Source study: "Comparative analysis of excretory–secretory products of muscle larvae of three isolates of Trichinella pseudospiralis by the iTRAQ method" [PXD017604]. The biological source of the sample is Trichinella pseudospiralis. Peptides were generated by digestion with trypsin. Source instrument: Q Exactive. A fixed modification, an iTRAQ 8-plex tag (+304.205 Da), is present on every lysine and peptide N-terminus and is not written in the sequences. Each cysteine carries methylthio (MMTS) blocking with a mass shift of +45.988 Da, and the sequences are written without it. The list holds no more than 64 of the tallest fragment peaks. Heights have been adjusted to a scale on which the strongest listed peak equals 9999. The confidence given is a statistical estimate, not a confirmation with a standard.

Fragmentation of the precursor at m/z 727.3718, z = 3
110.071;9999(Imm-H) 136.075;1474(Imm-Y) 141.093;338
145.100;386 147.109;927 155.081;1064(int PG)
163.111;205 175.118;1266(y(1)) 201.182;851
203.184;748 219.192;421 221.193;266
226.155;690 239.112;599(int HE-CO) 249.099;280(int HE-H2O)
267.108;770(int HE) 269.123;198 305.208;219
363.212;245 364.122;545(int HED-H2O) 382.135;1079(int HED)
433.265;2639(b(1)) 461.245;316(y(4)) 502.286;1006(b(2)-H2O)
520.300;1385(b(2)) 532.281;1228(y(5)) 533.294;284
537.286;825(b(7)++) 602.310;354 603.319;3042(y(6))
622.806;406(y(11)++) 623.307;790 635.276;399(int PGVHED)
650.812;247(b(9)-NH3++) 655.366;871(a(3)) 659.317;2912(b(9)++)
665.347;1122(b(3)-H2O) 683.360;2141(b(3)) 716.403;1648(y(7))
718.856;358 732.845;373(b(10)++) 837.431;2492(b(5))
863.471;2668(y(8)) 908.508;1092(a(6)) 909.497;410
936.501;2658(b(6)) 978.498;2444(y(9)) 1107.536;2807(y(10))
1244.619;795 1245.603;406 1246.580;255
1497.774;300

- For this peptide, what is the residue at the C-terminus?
  R, arginine.

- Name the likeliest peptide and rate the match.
  1. QSYPGVHEDFIAAASQR 0.99

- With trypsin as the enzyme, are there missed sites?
  No.

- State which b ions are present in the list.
  b1, b2, b3, b5, b6, b7, b9 and b10.

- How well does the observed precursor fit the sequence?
  The theoretical value, m/z 727.3728, yields a relative error of -1.3 ppm.

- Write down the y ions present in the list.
  y1, y4, y5, y6, y7, y8, y9, y10 and y11.